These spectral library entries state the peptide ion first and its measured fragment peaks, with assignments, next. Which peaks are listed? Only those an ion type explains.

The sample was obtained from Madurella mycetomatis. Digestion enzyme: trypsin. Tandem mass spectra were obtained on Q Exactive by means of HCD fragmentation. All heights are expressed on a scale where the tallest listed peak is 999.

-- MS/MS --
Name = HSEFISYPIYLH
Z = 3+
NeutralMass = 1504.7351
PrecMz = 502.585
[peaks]
• (156.077 999) = y_1
• (173.129 47) = int. IS-CO
• (183.149 520) = int. PI-CO
• (197.104 56) = a_2
• (201.124 51) = int. IS
• (207.088 80) = b_2-H2O
• (211.144 532) = int. PI
• (217.082 60) = int. SE
• (225.098 444) = b_2
• (249.160 107) = int. IY-CO
• (251.150 54) = y_2-H2O
• (269.161 255) = y_2
• (277.119 47) = int. EF
• (277.154 82) = int. IY
• (321.685 61) = y_5++
• (336.130 134) = b_3-H2O
• (354.141 303) = b_3
• (364.152 91) = int. SEF
• (374.207 504) = int. YPI
• (432.226 203) = y_3
• (483.198 133) = b_4-H2O
• (487.290 87) = int. PIYL
• (545.309 111) = y_4
• (586.297 65) = a_5
• (614.292 90) = b_5
• (642.363 160) = y_5
• (683.314 253) = b_6-H2O
• (701.317 66) = b_6
Estimated confidence: 99%